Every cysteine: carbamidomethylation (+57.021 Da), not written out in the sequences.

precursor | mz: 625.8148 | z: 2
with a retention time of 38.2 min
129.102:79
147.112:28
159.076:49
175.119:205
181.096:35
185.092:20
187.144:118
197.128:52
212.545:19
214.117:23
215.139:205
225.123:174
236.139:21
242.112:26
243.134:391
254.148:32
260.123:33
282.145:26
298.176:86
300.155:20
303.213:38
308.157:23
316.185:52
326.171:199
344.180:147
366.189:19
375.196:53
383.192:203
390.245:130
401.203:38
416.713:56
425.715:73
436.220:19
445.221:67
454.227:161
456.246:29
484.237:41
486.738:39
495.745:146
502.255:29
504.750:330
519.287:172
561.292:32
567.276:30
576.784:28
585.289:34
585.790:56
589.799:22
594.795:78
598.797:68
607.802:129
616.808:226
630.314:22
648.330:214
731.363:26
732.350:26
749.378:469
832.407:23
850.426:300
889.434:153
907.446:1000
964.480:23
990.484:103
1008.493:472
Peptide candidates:
- [Formyl]-TLTGTTEESKR | fairly confident
Modifications: formylation on the N-terminus
Elemental formula: C50H87N15O22
Matched intensity: 84%
Backbone bonds with an ion: 10 of 10
Source protein: Collagen, type VI, alpha 3 (Col6a3, J3QQ16)
Taxon: Mus musculus
What each peak is: {"175.12": "y1", "303.21": "y2", "390.25": "y3", "519.29": "y4", "648.33": "y5", "749.38": "y6", "375.20": "y6^2", "850.43": "y7", "425.72": "y7^2", "907.45": "y8", "454.23": "y8^2", "1008.49": "y9", "504.75": "y9^2", "561.29": "y10^2", "243.13": "b2", "344.18": "b3", "401.20": "b4", "502.26": "b5", "630.31": "y5-H2O", "731.36": "y6-H2O", "366.19": "y6-H2O^2", "832.41": "y7-H2O", "416.71": "y7-H2O^2", "889.43": "y8-H2O", "445.22": "y8-H2O^2", "990.48": "y9-H2O", "495.75": "y9-H2O^2", "225.12": "b2-H2O", "326.17": "b3-H2O", "383.19": "b4-H2O", "484.24": "b5-H2O", "585.29": "b6-H2O", "215.14": "a2", "316.19": "a3", "616.81": "p-H2O^2", "159.08": "internal TG", "242.11": "internal TGT-H2O", "260.12": "internal TGT"}

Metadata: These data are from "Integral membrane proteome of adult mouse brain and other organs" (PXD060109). The sample comes from Mus musculus. The sample: genotype: wild type; material: skeletal muscle; extract: integral membrane fraction (carbonate-extracted); time: adult. Protein digestion was performed with trypsin.